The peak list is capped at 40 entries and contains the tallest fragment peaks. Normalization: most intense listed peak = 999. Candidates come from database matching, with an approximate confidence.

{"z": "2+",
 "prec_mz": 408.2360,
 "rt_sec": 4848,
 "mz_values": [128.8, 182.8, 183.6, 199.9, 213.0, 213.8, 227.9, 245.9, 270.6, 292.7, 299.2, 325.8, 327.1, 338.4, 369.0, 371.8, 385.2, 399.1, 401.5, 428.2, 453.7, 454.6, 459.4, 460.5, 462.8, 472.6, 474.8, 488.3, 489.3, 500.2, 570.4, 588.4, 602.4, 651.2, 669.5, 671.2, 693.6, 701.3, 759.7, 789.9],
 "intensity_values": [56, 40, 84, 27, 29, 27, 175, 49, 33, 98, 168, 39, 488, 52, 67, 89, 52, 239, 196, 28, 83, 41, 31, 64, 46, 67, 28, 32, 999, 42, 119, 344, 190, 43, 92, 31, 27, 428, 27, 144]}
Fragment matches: [(227.9, "b3"), (299.2, "a4"), (327.1, "b4"), (399.1, "precursor-H2O^2"), (489.3, "y4"), (570.4, "b6"), (588.4, "y5"), (651.2, "b7-H2O"), (669.5, "b7"), (701.3, "y6")]
Top candidate: GGLVGWVK
Confidence: 0.99
Molecular formula: C39H62N10O9
Monoisotopic mass: 814.4701 Da
Matched intensity: 63%
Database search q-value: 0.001
Protein: Rhodanese-like domain-containing protein (dnm_085180, A0A975BVK1)
Species: Desulfonema magnum
Stretches of unproven order: G5-W6

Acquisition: The sample comes from Desulfonema magnum str. Montpellier. The study asks how the sulfate-reducing Desulfobacteraceae family achieves its broad substrate range, using proteogenomics of six representative species grown on many substrates. This dataset holds shotgun proteomes of Desulfonema magnum cells grown with different single organic substrates (aliphatic acids and aromatic compounds), one run per substrate here. Conditions of this sample: material: cells; medium: malate; extract: whole-cell lysate, in-solution tryptic digest (shotgun). Protein digestion was performed with trypsin. Instrument for these spectra: Bruker Daltonics amaZon series. Fragment m/z values are accurate only to about 0.5.